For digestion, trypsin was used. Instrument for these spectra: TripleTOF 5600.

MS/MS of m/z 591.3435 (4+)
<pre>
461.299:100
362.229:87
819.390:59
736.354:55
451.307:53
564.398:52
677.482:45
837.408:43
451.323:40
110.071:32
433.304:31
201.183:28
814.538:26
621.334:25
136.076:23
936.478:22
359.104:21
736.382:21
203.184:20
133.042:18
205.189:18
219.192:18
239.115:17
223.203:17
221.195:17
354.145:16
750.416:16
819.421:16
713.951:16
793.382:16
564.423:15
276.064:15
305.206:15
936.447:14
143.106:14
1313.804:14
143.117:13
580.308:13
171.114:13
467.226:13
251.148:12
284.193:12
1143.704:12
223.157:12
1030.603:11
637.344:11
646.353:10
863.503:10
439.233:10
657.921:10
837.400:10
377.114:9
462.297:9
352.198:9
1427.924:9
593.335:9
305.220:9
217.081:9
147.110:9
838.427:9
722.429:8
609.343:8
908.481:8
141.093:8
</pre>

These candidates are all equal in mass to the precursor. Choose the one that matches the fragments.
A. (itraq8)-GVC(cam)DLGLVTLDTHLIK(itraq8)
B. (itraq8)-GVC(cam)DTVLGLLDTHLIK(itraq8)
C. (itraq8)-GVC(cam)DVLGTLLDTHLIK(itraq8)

(B)

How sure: 0.99
Annotated peaks:
y1: 451.323
y2: 564.398
y3: 677.482
y4: 814.538
y6: 1030.603
y7: 1143.704
y9: 1313.804
y10^2: 713.951
b1: 362.229
b2: 461.299
b3: 621.334
b4: 736.354
b5: 837.408
b6: 936.478
b5-H2O: 819.390
a2: 433.304
a3: 593.335
a6: 908.481
int. LG-CO: 143.117
int. LG: 171.114
int. DT: 217.081
int. TH: 239.115
int. HL: 251.148
int. C(cam)D: 276.064
int. THL: 352.198
int. LDTH: 467.226
immonium H: 110.071
immonium C(cam): 133.042